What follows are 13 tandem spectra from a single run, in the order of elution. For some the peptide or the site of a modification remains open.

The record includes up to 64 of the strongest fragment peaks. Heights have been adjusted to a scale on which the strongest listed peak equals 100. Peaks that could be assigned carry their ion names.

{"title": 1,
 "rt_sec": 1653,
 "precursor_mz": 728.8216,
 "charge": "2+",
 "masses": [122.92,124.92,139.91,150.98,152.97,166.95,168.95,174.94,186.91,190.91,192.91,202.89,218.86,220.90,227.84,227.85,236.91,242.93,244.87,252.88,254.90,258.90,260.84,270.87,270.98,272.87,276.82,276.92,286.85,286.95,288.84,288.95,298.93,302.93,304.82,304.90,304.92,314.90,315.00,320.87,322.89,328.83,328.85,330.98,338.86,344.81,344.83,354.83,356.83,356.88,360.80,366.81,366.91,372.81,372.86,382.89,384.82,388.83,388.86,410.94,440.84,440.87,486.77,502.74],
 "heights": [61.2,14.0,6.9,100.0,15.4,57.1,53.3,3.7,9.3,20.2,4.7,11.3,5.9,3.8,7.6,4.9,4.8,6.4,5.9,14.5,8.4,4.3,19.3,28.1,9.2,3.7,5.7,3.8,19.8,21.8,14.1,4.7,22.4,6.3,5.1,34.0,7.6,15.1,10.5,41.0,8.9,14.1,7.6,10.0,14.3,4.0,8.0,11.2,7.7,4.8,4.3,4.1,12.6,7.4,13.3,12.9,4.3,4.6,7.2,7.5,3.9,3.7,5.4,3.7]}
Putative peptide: unidentified

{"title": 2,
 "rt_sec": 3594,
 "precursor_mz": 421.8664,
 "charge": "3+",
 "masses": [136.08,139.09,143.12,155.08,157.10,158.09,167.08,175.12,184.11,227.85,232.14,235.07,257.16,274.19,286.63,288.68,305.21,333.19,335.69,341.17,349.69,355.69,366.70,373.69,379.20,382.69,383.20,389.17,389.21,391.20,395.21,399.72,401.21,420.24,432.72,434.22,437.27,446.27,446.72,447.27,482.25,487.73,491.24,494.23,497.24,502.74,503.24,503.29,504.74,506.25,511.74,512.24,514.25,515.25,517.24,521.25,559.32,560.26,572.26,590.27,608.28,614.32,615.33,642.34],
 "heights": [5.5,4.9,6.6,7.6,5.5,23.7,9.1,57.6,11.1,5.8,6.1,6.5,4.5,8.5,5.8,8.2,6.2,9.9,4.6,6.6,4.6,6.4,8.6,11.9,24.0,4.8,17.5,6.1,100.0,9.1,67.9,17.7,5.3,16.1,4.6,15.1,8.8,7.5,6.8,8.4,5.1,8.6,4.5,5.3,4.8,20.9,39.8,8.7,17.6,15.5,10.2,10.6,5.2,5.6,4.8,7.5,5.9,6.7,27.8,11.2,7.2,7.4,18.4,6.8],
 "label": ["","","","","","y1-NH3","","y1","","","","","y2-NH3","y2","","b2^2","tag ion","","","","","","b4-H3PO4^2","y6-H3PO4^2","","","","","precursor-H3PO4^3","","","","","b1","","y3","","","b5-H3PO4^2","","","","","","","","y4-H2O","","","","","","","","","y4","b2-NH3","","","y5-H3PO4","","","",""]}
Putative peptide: (+304.21)-DRS(+79.97)SC(+57.02)VR (80%) or (+304.21)-DRSS(+79.97)C(+57.02)VR (15%)
The peaks do not settle the modification site.

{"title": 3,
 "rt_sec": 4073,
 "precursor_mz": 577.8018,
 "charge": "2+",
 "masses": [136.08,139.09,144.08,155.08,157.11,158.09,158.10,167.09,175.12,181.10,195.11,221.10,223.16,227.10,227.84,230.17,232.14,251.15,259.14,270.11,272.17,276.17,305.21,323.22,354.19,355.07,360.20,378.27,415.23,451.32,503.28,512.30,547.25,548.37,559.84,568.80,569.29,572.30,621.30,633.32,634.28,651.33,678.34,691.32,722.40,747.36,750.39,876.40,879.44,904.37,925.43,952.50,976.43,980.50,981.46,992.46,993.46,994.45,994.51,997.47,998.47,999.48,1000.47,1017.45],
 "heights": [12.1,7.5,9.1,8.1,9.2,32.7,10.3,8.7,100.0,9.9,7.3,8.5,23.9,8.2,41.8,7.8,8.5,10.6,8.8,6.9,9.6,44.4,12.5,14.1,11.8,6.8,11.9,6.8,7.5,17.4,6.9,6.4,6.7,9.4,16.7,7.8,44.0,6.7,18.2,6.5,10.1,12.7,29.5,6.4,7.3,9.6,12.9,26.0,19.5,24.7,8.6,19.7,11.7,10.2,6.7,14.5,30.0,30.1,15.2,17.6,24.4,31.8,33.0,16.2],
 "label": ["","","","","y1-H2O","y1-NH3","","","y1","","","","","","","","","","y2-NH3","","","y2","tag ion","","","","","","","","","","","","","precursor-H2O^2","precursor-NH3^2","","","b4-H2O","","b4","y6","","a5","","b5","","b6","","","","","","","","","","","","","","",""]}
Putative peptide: (+304.21)-GDSSVETR (85%) or something unlisted (15%)

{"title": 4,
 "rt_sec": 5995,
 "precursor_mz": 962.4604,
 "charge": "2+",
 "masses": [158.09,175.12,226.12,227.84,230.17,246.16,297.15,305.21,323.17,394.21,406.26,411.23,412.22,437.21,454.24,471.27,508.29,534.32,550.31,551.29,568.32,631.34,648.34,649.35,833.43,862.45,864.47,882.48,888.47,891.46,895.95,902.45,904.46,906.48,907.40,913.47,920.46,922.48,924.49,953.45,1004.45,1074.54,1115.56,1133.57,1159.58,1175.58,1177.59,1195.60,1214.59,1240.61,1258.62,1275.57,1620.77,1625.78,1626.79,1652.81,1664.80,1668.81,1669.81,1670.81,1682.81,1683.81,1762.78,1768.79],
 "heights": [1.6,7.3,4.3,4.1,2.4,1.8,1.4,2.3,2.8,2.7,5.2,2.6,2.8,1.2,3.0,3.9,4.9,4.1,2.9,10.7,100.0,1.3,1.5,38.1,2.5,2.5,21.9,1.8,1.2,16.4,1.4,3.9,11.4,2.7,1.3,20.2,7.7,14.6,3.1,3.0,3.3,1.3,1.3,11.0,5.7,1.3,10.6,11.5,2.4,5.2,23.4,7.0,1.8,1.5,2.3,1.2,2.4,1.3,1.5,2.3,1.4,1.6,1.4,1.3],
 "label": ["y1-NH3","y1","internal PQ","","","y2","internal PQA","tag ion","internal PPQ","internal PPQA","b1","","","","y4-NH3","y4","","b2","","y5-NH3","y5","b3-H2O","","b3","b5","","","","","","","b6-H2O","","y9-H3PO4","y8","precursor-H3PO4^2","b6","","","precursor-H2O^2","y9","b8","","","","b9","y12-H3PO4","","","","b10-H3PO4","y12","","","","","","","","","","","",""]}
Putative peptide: (+304.21)-TQDPSSPGTT(+79.97)PPQAR (99%)

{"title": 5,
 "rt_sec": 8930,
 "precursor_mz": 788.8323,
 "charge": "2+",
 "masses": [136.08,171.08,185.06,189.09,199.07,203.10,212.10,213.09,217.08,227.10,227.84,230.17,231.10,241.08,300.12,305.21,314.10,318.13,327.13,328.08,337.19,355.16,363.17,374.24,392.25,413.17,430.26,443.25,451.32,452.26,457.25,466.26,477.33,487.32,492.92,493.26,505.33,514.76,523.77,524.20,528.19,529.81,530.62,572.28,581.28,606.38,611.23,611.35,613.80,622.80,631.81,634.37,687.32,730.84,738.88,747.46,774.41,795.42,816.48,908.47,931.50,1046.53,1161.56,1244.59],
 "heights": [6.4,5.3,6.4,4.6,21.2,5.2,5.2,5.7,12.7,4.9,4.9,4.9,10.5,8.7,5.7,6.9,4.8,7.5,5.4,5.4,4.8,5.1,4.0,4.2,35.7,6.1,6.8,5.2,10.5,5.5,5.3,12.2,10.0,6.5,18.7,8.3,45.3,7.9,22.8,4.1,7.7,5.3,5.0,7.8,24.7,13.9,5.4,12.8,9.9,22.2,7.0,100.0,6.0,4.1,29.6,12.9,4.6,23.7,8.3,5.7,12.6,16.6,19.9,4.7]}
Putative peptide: none found

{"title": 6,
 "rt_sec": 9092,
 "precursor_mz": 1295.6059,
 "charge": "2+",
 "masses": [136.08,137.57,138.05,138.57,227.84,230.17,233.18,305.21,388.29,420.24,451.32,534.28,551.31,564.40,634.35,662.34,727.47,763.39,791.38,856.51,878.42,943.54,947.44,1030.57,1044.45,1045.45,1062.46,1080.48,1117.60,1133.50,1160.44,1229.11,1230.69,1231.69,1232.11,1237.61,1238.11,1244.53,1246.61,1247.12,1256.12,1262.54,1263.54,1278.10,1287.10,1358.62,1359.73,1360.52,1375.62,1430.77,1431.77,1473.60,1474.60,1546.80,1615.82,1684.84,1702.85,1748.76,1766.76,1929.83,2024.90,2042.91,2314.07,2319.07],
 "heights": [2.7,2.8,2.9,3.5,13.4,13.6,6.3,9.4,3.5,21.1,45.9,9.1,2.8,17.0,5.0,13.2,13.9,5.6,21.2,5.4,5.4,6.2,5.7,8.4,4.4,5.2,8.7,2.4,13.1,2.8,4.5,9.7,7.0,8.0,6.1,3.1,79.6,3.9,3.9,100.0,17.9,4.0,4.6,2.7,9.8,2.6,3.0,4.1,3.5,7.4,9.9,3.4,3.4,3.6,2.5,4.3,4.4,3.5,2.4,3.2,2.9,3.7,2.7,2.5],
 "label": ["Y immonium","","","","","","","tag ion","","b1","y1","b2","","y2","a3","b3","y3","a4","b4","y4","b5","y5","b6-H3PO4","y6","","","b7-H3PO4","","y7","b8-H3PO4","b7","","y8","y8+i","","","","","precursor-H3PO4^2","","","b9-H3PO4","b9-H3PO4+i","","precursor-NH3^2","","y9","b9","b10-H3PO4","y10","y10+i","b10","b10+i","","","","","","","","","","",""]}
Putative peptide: (+304.21)-DNQESS(+79.97)DAELSSSEYIK(+304.21) (95%)

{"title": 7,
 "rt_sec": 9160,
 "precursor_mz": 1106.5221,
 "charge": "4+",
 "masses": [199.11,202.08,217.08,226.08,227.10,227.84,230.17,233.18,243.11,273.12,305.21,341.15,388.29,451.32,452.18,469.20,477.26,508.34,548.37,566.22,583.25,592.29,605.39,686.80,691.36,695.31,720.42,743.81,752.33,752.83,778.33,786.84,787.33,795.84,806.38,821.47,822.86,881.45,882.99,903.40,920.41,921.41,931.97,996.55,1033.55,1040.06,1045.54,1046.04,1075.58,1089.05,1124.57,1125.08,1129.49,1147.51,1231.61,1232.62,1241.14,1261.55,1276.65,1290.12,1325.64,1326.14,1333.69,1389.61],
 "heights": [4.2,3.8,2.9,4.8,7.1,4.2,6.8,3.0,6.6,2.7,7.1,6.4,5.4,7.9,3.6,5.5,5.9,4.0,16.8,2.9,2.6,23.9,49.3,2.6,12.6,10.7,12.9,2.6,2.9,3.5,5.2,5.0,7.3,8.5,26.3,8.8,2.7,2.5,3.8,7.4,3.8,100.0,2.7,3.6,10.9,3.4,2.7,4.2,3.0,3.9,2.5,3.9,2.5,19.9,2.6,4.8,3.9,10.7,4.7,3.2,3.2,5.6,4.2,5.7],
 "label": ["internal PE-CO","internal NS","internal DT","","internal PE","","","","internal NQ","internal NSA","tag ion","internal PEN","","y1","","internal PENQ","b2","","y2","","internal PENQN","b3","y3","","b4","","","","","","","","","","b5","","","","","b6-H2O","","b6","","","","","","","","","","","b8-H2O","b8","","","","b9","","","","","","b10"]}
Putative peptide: (+304.21)-GDDVDDPENQNSALADTDASGGLTK(+304.21)ES(+79.97)PDTNGPK(+304.21) (50%) or (+304.21)-GDDVDDPENQNSALADTDAS(+79.97)GGLTK(+304.21)ESPDTNGPK(+304.21) (15%) or (+304.21)-GDDVDDPENQNS(+79.97)ALADTDASGGLTK(+304.21)ESPDTNGPK(+304.21) (10%) or (+304.21)-GDDVDDPENQNSALADT(+79.97)DASGGLTK(+304.21)ESPDTNGPK(+304.21) (5%) or something unlisted (20%)
The peaks do not settle the modification site.

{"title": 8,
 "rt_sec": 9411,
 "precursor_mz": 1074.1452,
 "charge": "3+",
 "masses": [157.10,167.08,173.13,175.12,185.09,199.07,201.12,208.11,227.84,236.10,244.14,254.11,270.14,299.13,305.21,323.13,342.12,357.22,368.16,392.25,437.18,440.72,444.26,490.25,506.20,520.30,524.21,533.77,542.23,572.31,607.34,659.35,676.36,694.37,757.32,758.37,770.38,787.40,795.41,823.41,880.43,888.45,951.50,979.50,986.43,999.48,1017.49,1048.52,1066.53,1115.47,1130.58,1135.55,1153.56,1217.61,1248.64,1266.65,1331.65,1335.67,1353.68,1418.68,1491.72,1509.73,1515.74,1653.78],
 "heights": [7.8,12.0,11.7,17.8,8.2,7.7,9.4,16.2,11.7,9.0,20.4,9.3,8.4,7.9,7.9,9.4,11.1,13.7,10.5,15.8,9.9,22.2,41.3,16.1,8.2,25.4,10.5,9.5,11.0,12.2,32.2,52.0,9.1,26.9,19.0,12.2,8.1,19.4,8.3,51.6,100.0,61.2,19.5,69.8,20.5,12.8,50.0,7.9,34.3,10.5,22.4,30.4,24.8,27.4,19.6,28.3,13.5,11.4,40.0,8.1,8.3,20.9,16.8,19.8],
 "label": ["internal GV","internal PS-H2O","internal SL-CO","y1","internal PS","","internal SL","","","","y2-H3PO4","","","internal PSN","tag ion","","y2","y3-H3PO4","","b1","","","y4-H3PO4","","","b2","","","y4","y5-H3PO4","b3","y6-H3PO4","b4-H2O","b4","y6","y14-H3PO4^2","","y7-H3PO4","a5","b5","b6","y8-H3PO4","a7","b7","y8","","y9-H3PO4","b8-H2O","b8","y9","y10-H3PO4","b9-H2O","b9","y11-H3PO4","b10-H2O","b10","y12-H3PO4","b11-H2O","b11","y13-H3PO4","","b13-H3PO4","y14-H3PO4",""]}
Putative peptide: (+304.21)-SQSSEGVSSLSSS(+79.97)PSNSLETQSQSLS(+79.97)R (90%) or (+304.21)-SQSSEGVSSLSS(+79.97)SPSNSLETQSQSLS(+79.97)R (5%)
The peaks do not settle the modification site.

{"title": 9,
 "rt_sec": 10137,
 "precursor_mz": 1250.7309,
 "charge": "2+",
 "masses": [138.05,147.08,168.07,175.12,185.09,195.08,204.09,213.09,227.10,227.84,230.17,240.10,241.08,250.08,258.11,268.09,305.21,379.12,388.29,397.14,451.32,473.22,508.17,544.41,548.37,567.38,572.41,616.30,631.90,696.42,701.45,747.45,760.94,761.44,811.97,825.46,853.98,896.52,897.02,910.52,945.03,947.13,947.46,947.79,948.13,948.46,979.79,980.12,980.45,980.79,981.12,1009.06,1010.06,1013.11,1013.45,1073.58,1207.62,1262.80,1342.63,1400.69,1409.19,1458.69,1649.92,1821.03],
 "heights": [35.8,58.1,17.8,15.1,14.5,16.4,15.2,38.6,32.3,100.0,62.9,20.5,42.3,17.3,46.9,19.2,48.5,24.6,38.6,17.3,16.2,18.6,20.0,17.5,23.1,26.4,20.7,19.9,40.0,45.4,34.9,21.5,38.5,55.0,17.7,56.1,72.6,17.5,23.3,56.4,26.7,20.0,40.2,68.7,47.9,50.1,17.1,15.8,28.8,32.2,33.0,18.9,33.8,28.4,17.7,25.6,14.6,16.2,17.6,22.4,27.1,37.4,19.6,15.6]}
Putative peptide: no confident match

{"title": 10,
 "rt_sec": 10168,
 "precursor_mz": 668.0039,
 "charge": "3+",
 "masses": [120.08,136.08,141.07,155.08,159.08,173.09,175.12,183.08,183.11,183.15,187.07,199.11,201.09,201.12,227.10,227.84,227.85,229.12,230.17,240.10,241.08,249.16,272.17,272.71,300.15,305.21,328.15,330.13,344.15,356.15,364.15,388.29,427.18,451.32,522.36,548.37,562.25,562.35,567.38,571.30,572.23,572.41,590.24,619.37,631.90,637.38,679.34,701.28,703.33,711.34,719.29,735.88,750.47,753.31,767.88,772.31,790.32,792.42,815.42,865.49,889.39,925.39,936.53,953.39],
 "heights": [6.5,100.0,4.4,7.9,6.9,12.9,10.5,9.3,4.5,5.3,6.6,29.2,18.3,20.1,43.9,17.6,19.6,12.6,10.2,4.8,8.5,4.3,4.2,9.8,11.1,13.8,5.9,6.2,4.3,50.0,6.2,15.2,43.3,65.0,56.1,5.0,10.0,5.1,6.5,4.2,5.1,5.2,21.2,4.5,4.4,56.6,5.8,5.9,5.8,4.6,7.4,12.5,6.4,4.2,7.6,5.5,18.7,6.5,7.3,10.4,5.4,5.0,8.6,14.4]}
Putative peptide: no reliable match

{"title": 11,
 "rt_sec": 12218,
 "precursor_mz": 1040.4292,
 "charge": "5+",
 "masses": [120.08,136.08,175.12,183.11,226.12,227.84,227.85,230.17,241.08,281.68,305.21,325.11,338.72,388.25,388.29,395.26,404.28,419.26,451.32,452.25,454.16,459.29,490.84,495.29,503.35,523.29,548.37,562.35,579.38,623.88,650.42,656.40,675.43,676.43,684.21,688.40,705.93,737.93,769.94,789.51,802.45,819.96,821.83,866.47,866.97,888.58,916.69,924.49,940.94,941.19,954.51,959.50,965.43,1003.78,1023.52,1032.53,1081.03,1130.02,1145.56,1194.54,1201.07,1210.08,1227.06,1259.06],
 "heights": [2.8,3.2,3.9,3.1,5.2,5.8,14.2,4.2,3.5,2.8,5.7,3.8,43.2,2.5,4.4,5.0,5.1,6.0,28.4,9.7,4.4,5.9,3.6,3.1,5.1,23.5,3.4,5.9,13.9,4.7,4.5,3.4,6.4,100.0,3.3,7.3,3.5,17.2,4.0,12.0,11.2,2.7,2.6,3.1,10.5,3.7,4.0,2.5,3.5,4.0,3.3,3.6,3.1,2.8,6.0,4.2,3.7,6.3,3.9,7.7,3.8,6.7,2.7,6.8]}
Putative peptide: no reliable match

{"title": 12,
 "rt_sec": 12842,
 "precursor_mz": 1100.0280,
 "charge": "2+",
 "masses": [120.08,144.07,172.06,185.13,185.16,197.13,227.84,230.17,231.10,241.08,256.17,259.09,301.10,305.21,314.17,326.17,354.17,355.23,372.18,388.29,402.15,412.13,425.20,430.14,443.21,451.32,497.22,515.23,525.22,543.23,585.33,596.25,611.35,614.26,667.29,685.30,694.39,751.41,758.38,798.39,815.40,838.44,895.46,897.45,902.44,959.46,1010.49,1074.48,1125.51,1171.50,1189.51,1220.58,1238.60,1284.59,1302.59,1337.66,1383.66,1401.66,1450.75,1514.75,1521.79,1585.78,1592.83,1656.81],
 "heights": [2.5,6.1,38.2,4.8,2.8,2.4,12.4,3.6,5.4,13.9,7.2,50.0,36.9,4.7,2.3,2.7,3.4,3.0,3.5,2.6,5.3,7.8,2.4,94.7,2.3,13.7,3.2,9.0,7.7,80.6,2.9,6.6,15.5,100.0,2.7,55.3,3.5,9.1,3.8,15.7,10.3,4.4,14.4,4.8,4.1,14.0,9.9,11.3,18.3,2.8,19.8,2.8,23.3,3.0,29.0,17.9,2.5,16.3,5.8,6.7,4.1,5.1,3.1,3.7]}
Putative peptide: no peptide assigned

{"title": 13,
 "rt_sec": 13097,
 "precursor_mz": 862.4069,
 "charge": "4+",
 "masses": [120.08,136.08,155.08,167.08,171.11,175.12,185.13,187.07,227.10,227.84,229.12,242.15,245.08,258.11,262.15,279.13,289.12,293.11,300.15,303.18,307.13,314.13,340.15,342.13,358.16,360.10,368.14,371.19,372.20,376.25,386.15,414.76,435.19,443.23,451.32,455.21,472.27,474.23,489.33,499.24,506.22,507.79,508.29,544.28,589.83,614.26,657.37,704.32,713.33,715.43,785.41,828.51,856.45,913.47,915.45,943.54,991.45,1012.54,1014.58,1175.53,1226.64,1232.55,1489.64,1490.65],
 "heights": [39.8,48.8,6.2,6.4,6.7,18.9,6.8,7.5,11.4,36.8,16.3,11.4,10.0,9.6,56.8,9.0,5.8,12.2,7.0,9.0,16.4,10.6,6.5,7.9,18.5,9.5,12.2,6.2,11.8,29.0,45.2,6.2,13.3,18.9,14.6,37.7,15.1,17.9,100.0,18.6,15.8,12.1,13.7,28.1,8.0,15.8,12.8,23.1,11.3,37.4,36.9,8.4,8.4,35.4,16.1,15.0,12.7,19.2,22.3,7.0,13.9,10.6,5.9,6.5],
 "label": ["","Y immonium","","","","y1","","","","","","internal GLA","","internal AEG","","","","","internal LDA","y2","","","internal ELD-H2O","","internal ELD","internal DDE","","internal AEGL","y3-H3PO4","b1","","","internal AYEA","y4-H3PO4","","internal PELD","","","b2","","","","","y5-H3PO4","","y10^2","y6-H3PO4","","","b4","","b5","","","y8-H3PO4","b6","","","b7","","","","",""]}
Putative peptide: (+304.21)-AIPELDAYEAEGLALDDEDVEELTAS(+79.97)QR (98%)

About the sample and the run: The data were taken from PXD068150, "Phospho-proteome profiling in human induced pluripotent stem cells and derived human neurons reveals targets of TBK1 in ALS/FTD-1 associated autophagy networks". Sample species: Homo sapiens. Sample conditions: method: TMTpro 18-plex, Orbitrap HCD MS2. Cleaved with trypsin. Fragmentation: HCD.